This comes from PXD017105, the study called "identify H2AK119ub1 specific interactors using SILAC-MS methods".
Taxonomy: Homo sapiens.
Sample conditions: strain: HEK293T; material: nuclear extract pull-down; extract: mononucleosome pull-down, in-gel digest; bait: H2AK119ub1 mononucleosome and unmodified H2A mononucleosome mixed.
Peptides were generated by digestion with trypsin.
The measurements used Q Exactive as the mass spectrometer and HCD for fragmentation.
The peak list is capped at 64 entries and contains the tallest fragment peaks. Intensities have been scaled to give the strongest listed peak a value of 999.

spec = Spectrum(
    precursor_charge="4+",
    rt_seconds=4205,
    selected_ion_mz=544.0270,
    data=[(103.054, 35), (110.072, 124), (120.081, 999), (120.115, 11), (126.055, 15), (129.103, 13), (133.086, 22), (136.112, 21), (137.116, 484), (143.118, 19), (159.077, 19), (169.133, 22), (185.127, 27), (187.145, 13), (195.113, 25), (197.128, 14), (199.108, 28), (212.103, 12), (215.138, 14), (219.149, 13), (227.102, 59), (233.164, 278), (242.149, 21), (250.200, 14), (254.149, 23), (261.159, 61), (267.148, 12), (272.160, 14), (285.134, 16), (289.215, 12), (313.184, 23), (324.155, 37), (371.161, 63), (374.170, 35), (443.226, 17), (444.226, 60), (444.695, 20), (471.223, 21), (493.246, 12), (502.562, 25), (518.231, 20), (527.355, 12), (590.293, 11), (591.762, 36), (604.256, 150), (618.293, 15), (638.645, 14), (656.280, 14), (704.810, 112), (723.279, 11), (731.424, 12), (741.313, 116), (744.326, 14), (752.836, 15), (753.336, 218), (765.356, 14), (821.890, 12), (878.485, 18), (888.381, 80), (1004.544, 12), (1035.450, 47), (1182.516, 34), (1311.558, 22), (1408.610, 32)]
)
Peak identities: 185.127 = y1 | 242.149 = y2 | 313.184 = y3 | 444.226 = y4 | 604.256 = y5 | 741.313 = y6 | 371.161 = y6^2 | 888.381 = y7 | 444.695 = y7^2 | 1035.450 = y8 | 518.231 = y8^2 | 1182.516 = y9 | 591.762 = y9^2 | 1311.558 = y10 | 656.280 = y10^2 | 1408.610 = y11 | 704.810 = y11^2 | 753.336 = y12^2 | 502.562 = y12^3 | 261.159 = b2 | 744.326 = y12-H2O^2 | 233.164 = a2 | 159.077 = int(TG) | 187.145 = int(LT-CO) | 195.113 = int(PP) | 197.128 = int(LT-H2O) | 199.108 = int(PE-CO) | 215.138 = int(LT) | 227.102 = int(PE) | 250.200 = int(IK[Label:13C(6)15N(2)]) | 254.149 = int(LTG-H2O) | 272.160 = int(LTG) | 285.134 = int(FH) | 324.155 = int(PPE) | 374.170 = int(PEF) | 471.223 = int(PPEF) | 618.293 = int(PPEFF) | 765.356 = int(PPEFFF) | 110.072 = Imm-H | 120.081 = Imm-F
Rank 1: FLTGIK[Label:13C(6)15N(2)]PPEFFFHC[Carbamidomethyl]MAGR[Label:13C(6)15N(4)] 99%
Modified residues: a heavy SILAC label on K6, carbamidomethylation on C14 and a heavy SILAC label on R18
Precursor mass error: +1.0 ppm
Bonds covered: 13 of 17
Species: Homo sapiens
Precursor neutral mass: 2172.079 Da